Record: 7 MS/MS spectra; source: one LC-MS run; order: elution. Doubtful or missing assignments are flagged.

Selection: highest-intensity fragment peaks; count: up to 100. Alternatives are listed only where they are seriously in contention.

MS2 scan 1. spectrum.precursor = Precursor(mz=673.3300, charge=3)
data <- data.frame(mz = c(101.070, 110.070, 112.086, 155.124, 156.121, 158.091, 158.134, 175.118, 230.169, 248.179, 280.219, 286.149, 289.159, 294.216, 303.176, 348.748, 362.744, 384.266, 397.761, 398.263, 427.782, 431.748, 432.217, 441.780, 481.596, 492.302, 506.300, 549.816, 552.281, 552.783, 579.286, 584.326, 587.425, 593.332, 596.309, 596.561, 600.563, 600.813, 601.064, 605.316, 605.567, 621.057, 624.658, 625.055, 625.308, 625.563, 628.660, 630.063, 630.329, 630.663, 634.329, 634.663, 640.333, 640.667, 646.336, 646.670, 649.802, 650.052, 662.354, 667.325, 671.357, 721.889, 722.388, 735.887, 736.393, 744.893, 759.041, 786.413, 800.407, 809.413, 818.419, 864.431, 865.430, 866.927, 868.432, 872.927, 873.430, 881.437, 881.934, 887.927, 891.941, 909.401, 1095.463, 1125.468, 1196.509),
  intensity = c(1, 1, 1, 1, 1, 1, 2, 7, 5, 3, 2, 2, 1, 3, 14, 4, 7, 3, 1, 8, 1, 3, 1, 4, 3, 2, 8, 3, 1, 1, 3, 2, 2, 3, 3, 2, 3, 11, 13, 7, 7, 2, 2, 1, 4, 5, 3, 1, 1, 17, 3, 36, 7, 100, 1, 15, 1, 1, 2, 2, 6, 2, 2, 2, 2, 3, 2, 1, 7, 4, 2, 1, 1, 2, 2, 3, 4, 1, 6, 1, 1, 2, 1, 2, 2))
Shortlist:
* [TMT6plex]-K[TMT6plex]HASESSSS[Phospho]FEQR	0.35
* [TMT6plex]-K[TMT6plex]HASESS[Phospho]SSFEQR	0.35
* [TMT6plex]-K[TMT6plex]HASESSS[Phospho]SFEQR	0.25
Protein's organism: Danio rerio
Assignments (top candidate):
- 175.118: y1
- 303.176: y2
- 432.217: y3
- 579.286: y4
- 587.425: b1
- 294.216: b1^2+
- 362.744: b2^2+
- 398.263: b3^2+
- 441.780: b4^2+
- 506.300: b5^2+
- 549.816: b6^2+
- 593.332: b7^2+
- 158.091: y1-NH3
- 286.149: y2-NH3
- 909.401: y8-H3PO4
- 1125.468: y10-H3PO4
- 1196.509: y11-H3PO4
- 584.326: b7-H2O^2+
- 671.357: b9-H3PO4^2+
- 744.893: b10-H3PO4^2+
- 809.413: b11-H3PO4^2+
- 640.667: prec-H3PO4^3+
- 667.325: prec-H2O^3+
- 101.070: Q immonium
- 110.070: H immonium
- 112.086: R-NH3 immonium
- 230.169: intact tag

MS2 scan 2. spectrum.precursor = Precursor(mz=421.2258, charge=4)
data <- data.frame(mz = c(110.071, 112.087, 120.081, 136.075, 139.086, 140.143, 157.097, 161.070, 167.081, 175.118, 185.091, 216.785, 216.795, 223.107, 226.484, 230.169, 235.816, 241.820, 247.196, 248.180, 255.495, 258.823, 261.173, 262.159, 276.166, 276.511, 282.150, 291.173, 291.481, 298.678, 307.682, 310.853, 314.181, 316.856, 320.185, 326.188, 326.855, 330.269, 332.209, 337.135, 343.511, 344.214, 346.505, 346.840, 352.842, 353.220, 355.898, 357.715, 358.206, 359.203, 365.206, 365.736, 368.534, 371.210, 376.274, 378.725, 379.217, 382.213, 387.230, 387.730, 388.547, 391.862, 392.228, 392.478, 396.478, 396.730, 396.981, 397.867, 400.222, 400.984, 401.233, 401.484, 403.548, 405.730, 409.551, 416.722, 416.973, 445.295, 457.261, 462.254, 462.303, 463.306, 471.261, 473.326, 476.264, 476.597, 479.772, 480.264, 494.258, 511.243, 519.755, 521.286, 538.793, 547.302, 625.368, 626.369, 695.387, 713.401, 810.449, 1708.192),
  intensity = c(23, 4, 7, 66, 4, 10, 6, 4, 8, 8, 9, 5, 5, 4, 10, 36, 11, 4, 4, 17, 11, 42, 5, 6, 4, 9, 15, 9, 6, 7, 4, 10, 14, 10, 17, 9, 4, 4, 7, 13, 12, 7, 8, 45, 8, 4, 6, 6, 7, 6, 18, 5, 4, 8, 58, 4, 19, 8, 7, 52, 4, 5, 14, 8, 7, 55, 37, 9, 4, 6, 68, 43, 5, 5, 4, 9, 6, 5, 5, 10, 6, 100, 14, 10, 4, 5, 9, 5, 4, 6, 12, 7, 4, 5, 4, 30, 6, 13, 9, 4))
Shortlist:
* [TMT6plex]-RYRS[Phospho]PSYSK[TMT6plex]	0.99
Formula: C66[13C]8H119N18[15N]2O22P | Protein's organism: Danio rerio | Residues the ladder does not order: R1-R3
Assignments:
- 376.274: y1
- 463.306: y2
- 626.369: y3
- 713.401: y4
- 810.449: y5
- 405.730: y5^2+
- 353.220: b3^2+
- 235.816: b3^3+
- 291.481: b4^3+
- 352.842: b6^3+
- 445.295: y2-H2O
- 695.387: y4-H2O
- 344.214: b3-H2O^2+
- 387.730: b4-H3PO4^2+
- 479.772: b6-H3PO4^2+
- 519.755: b6-H2O^2+
- 396.730: prec-H3PO4^4+
- 416.722: prec-H2O^4+
- 112.087: R-NH3 immonium
- 136.075: Y immonium
- 230.169: intact tag
- 396.981: prec-H3PO4^4+ iso1
- 416.973: prec-H2O^4+ iso1

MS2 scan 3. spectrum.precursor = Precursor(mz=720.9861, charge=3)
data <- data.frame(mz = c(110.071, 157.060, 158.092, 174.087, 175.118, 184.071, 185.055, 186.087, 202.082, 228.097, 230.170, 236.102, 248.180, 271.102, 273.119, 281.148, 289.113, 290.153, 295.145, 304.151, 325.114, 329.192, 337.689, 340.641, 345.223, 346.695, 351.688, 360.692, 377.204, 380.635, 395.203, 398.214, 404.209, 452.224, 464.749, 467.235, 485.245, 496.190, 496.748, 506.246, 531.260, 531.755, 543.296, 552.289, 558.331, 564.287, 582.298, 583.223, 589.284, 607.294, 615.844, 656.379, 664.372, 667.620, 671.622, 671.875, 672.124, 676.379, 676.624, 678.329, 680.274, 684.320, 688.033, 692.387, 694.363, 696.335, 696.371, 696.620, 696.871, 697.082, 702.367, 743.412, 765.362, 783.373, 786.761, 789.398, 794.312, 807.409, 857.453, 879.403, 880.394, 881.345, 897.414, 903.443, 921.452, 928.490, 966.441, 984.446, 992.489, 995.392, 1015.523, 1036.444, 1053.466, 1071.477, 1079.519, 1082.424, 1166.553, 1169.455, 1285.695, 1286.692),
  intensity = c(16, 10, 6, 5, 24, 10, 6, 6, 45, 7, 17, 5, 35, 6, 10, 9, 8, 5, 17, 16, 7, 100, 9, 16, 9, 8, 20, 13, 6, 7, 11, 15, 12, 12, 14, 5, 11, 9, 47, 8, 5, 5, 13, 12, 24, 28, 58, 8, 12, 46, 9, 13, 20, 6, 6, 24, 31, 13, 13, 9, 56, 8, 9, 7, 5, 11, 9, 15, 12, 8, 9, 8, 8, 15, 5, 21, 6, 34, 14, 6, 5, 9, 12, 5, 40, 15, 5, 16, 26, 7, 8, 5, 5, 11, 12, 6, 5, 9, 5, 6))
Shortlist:
* [TMT6plex]-M[Oxidation]ETISNASSNSNPSS[Phospho]PGR	0.99
Formula: C79[13C]4H139N25[15N]O37PS | Protein's organism: Danio rerio | Residues the ladder does not order: I4-S5, P16-G17
Assignments:
- 175.118: y1
- 329.192: y3
- 496.190: y4
- 583.223: y5
- 680.274: y6
- 340.641: y6^2+
- 794.312: y7
- 881.345: y8
- 995.392: y9
- 1082.424: y10
- 1169.455: y11
- 377.204: b1
- 506.246: b2
- 607.294: b3
- 807.409: b5
- 921.452: b6
- 992.489: b7
- 1079.519: b8
- 1166.553: b9
- 158.092: y1-NH3
- 398.214: y4-H3PO4
- 485.245: y5-H3PO4
- 582.298: y6-H3PO4
- 696.335: y7-H3PO4
- 783.373: y8-H3PO4
- 897.414: y9-H3PO4
- 984.446: y10-H3PO4
- 1071.477: y11-H3PO4
- 543.296: b3-CH4SO
- 589.284: b3-H2O
- 656.379: b4-CH4SO
- 702.367: b4-H2O
- 743.412: b5-CH4SO
- 789.398: b5-H2O
- 857.453: b6-CH4SO
- 903.443: b6-H2O
- 928.490: b7-CH4SO
- 1015.523: b8-CH4SO
- 174.087: internal SN-CO
- 184.071: internal SN-H2O
- 186.087: internal NA
- 202.082: internal SN
- 271.102: internal SSN-H2O
- 273.119: internal SNA
- 289.113: internal SSN
- 230.170: intact tag

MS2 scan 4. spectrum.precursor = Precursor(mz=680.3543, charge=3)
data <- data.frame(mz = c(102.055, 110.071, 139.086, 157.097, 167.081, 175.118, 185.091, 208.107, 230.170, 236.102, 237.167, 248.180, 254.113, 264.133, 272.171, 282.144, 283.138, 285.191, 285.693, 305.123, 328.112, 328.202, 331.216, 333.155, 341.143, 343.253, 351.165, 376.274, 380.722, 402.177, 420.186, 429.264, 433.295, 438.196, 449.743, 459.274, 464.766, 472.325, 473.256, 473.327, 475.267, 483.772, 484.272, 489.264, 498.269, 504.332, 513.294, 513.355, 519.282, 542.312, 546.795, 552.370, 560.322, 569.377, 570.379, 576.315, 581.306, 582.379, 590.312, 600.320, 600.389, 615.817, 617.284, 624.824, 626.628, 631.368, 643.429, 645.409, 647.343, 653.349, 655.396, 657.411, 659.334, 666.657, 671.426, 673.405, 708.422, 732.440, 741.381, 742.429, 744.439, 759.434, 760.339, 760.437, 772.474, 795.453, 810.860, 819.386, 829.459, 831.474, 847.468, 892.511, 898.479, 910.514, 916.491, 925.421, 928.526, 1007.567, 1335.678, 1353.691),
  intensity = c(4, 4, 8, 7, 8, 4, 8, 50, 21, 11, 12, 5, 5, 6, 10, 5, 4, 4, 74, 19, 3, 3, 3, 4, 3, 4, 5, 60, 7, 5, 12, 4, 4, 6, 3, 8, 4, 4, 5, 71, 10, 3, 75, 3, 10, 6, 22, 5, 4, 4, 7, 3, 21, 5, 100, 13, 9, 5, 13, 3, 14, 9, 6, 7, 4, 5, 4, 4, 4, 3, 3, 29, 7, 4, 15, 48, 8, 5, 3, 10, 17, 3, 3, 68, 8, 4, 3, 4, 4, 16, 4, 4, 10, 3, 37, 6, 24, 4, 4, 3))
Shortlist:
* [TMT6plex]-TQTLSSS[Phospho]PPSSSPPK[TMT6plex]	0.99
Formula: C79[13C]8H146N19[15N]2O32P | Protein's organism: Danio rerio | Residues the ladder does not order: none
Assignments:
- 376.274: y1
- 473.327: y2
- 237.167: y2^2+
- 570.379: y3
- 285.693: y3^2+
- 657.411: y4
- 744.439: y5
- 831.474: y6
- 928.526: y7
- 464.766: y7^2+
- 513.294: y8^2+
- 331.216: b1
- 459.274: b2
- 560.322: b3
- 673.405: b4
- 760.437: b5
- 847.468: b6
- 552.370: y3-H2O
- 910.514: y7-H2O
- 1007.567: y8-H2O
- 542.312: b3-H2O
- 655.396: b4-H2O
- 742.429: b5-H2O
- 829.459: b6-H2O
- 916.491: b7-H3PO4
- 645.409: a4
- 732.440: a5
- 157.097: internal PS-CO
- 167.081: internal PS-H2O
- 185.091: internal PS
- 264.133: internal PPS-H2O
- 282.144: internal PPS
- 230.170: intact tag

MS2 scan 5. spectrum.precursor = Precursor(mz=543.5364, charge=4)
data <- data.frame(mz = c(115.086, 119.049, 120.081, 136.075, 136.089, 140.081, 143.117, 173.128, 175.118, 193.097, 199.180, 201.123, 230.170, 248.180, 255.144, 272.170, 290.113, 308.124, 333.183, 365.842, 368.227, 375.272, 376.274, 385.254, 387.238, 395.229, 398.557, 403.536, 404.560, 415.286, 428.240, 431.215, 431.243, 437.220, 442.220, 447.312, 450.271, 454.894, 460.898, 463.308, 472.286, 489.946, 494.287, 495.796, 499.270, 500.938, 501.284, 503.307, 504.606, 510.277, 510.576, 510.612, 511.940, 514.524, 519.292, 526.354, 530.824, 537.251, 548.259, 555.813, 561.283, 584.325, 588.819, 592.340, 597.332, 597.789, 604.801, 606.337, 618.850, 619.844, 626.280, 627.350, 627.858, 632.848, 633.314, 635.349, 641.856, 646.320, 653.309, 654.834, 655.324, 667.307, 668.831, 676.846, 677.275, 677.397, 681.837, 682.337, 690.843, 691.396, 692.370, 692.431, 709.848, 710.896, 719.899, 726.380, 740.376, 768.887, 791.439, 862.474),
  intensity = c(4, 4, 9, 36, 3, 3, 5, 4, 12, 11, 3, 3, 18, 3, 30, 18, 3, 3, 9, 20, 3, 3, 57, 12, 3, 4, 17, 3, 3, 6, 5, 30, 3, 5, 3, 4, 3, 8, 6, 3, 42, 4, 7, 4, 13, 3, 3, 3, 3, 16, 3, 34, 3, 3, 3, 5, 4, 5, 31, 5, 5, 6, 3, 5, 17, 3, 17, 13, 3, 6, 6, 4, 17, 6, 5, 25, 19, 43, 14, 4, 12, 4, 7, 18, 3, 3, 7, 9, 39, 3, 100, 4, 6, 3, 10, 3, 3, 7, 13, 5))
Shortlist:
* [TMT6plex]-RS[Phospho]SSRPDLTAVGYSLPR	0.35
* [TMT6plex]-RSS[Phospho]SRPDLTAVGYSLPR	0.35
* [TMT6plex]-RSSS[Phospho]RPDLTAVGYSLPR	0.30
Protein's organism: Danio rerio
Assignments (top candidate):
- 175.118: y1
- 272.170: y2
- 385.254: y3
- 472.286: y4
- 635.349: y5
- 692.370: y6
- 791.439: y7
- 862.474: y8
- 442.220: b5^2+
- 548.259: b7^2+
- 365.842: b7^3+
- 604.801: b8^2+
- 403.536: b8^3+
- 655.324: b9^2+
- 437.220: b9^3+
- 690.843: b10^2+
- 460.898: b10^3+
- 740.376: b11^2+
- 768.887: b12^2+
- 255.144: y2-NH3
- 368.227: y3-NH3
- 499.270: b7-H3PO4^2+
- 555.813: b8-H3PO4^2+
- 606.337: b9-H3PO4^2+
- 646.320: b9-H2O^2+
- 641.856: b10-H3PO4^2+
- 681.837: b10-H2O^2+
- 719.899: b12-H3PO4^2+
- 173.128: internal SL-CO
- 201.123: internal SL
- 290.113: internal GYS-H2O
- 308.124: internal GYS
- 136.075: Y immonium
- 230.170: intact tag
- 682.337: b10-H2O^2+ iso1

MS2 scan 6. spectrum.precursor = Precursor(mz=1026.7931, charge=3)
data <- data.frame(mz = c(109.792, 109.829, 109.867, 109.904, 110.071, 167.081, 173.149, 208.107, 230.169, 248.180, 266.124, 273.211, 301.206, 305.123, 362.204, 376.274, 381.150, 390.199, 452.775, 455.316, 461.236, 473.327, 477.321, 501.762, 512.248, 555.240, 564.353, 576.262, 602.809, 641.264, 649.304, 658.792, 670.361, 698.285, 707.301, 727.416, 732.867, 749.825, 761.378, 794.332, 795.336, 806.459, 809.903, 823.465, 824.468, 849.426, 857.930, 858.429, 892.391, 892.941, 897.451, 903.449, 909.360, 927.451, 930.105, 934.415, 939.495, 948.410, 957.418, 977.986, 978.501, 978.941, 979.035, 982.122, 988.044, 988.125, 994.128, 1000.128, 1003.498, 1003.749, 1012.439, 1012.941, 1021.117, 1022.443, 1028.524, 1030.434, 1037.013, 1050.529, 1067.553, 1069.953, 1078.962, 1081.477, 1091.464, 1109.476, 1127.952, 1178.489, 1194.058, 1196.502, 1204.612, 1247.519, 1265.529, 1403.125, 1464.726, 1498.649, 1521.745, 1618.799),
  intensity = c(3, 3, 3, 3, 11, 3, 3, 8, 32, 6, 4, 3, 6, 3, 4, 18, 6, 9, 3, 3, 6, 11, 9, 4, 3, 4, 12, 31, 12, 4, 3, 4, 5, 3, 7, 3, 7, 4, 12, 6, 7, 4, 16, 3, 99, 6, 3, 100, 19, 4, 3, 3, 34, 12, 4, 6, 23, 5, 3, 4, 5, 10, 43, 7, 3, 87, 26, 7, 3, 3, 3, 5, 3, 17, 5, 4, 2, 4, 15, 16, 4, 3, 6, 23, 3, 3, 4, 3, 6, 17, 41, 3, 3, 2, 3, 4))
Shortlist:
* [TMT6plex]-C[Carbamidomethyl]ADMSDLSSS[Phospho]PPGPYHQDPYSTK[TMT6plex]	0.99
Formula: C123[13C]8H199N30[15N]2O47PS2 | Protein's organism: Danio rerio | Residues the ladder does not order: P14-Y15
Assignments:
- 376.274: y1
- 477.321: y2
- 564.353: y3
- 727.416: y4
- 824.468: y5
- 939.495: y6
- 1067.553: y7
- 1204.612: y8
- 602.809: y8^2+
- 1464.726: y10
- 732.867: y10^2+
- 1521.745: y11
- 761.378: y11^2+
- 1618.799: y12
- 809.903: y12^2+
- 858.429: y13^2+
- 390.199: b1
- 461.236: b2
- 576.262: b3
- 707.301: b4
- 794.332: b5
- 909.360: b6
- 1022.443: b7
- 1109.476: b8
- 1196.502: b9
- 1127.952: b18^2+
- 806.459: y5-H2O
- 1050.529: y7-NH3
- 849.426: y13-H2O^2+
- 892.941: y14-H3PO4^2+
- 1091.464: b8-H2O
- 1178.489: b9-H2O
- 1265.529: b10-H3PO4
- 957.418: b16-H3PO4^2+
- 1078.962: b18-H3PO4^2+
- 362.204: a1
- 1081.477: a8
- 994.128: prec-H3PO4^3+
- 1021.117: prec-NH3^3+
- 266.124: internal HQ
- 381.150: internal HQD
- 512.248: internal PPGPY
- 641.264: internal PYHQD
- 649.304: internal PPGPYH
- 110.071: H immonium
- 230.169: intact tag

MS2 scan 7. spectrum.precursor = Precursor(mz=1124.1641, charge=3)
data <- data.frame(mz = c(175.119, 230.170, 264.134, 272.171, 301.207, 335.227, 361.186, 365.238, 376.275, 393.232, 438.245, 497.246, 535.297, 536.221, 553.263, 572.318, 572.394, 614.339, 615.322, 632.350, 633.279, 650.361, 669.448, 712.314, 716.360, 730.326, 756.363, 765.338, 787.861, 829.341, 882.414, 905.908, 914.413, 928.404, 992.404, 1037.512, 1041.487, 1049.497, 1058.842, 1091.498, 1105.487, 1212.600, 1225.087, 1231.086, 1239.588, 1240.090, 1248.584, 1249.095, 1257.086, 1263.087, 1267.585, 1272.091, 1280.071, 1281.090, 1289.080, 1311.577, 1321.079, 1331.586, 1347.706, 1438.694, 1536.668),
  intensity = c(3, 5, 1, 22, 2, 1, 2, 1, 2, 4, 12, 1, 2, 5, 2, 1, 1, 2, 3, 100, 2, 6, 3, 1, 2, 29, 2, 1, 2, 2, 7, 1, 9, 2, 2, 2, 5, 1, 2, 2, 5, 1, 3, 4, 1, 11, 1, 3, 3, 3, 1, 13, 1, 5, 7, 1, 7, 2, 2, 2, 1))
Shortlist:
* [TMT6plex]-YC[Carbamidomethyl]M[Oxidation]EYIPESRPSS[Phospho]PTAFALDPPPS[Phospho]PR	0.85
* [TMT6plex]-YC[Carbamidomethyl]M[Oxidation]EYIPESRPS[Phospho]SPTAFALDPPPS[Phospho]PR	0.10
Formula: C140[13C]4H219N34[15N]O50P2S2 | Protein's organism: Danio rerio | Residues the ladder does not order: M3-E4, P7-E8, S9-R10, P11-D20, P23-S24
Assignments (top candidate):
- 175.119: y1
- 272.171: y2
- 536.221: y4
- 633.279: y5
- 730.326: y6
- 393.232: b1
- 553.263: b2
- 829.341: b4
- 992.404: b5
- 1105.487: b6
- 1331.586: b8
- 787.861: b10^2+
- 1321.079: b20^2+
- 438.245: y4-H3PO4
- 535.297: y5-H3PO4
- 632.350: y6-H3PO4
- 712.314: y6-H2O
- 1347.706: y13-H3PO4
- 765.338: b4-CH4SO
- 928.404: b5-CH4SO
- 1041.487: b6-CH4SO
- 1267.585: b8-CH4SO
- 914.413: b13-H3PO4^2+
- 1272.091: b20-H3PO4^2+
- 365.238: a1
- 1091.498: prec-H3PO4^3+
- 230.170: intact tag

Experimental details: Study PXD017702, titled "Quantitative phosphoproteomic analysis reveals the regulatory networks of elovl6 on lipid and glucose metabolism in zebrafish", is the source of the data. Sample source (organism): Danio rerio. The study asks how loss of the fatty acid elongase elovl6 rewires lipid and glucose metabolism in zebrafish liver. Livers of wild-type and elovl6 knockout fish (three fish pooled per sample, three samples per genotype) were analysed by transcriptomics, TMT proteomics and TMT phosphoproteomics. These runs are high-pH fractions of one TMT-labelled, phosphopeptide-enriched pool holding both genotypes. Liver lysis in 8 M urea, trypsin digestion, TMT labelling and pooling, high-pH reverse-phase fractionation into 6 fractions, IMAC phosphopeptide enrichment; nanoLC (EASY-nLC 1000) Q Exactive Plus DDA, HCD. Recorded for this sample: material: liver; extract: IMAC phosphopeptide enrichment; tmt mix: wild type and elovl6 knockout livers. Protein cleavage by trypsin. Which instrument and fragmentation? Q Exactive Plus and HCD.